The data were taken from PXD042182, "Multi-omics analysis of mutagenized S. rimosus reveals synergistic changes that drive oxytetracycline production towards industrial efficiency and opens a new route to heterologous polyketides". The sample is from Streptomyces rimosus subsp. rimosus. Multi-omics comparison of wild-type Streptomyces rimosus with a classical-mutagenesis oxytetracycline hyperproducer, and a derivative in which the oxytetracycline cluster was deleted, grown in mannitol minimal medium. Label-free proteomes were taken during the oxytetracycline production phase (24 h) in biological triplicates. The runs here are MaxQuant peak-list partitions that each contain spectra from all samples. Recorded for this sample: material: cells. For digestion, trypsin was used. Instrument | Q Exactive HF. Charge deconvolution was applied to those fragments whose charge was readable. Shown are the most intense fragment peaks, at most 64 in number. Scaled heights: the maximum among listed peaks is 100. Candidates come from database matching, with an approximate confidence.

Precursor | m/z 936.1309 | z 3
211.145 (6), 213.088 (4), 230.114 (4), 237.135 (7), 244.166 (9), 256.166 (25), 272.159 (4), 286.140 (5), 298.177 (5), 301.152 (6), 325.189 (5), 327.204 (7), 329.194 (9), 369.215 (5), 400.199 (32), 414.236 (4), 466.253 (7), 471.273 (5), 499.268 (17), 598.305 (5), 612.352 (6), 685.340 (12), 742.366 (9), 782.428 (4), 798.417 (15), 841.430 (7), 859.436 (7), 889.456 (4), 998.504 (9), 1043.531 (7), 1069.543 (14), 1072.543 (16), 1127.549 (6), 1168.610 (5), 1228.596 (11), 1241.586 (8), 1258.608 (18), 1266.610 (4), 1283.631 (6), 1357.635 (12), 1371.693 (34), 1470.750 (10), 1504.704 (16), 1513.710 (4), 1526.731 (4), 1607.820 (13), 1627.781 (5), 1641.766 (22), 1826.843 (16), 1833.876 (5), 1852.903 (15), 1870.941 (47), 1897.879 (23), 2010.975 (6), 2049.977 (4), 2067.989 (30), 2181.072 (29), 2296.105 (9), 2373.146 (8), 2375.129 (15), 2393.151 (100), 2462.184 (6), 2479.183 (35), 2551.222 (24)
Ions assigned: 598.31 = y5; 685.34 = y6 +S; 798.42 = y7 +L; 998.50 = y9 +AE; 1127.55 = y10 +E; 1228.60 = y11 +T; 1357.64 = y12 +E; 1504.70 = y13 +F; 1641.77 = y14 +H; 1826.84 = y16 +GQ; 1897.88 = y17 +A; 2010.98 = y18 +L; 2067.99 = y19 +G; 2181.07 = y20 +L; 2393.15 = y22 +PD; 2551.22 = y24 +AS; 256.17 = b3 +AAL; 327.20 = b4 +A; 414.24 = b5 +S; 2296.11 = b23; 2049.98 = y19-18; 2375.13 = y22-18; 2462.18 = y23-18; 213.09 = int. PD; 272.16 = int. LAS; 286.14 = int. DLG; 369.22 = int. LASP
Peptide: AALASPDLGLAGQHFETEAELSSAQHR
Reliability: 0.99
Mods: none | Explained intensity: 51% | Bond coverage: 18 of 26 | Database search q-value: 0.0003 | Protein: Putative T7SS secretion signal domain-containing protein (SRIMR7_32845, A0ABY3Z9G0) | Species: Streptomyces rimosus | Order taken from the database: A1-L3, P6-D7, G12-Q13, A19-E20, A24-R27